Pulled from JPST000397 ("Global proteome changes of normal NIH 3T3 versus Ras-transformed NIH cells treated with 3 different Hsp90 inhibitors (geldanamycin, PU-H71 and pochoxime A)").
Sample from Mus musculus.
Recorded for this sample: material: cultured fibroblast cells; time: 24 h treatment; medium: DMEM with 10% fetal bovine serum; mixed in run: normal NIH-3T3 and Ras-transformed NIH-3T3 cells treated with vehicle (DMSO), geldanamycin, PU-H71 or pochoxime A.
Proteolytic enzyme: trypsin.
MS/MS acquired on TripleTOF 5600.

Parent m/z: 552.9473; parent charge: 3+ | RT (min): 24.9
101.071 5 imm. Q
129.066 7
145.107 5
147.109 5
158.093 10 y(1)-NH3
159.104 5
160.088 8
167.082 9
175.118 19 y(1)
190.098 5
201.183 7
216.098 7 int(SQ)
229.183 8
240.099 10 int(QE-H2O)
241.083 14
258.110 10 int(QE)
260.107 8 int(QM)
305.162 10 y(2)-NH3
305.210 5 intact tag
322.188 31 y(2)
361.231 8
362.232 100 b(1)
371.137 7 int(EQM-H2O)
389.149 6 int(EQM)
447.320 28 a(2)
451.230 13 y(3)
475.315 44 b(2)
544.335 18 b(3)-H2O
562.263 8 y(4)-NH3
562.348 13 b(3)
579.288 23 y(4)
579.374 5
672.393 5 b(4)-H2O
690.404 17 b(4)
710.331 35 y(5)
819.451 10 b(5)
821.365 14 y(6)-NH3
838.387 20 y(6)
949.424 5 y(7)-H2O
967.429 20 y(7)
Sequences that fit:
1) [+304.2054]-GISQEQMQEFR (very high, 99%)
Mods: an iTRAQ 8-plex tag on the N-terminus
Chemical formula: C63[13C]7H113N20[15N]O23S
Calculated monoisotopic mass: 1655.8244 Da
Mass error: -2.6 ppm
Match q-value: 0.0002
Taxon: Mus musculus
Order not fixed by the main ion series: none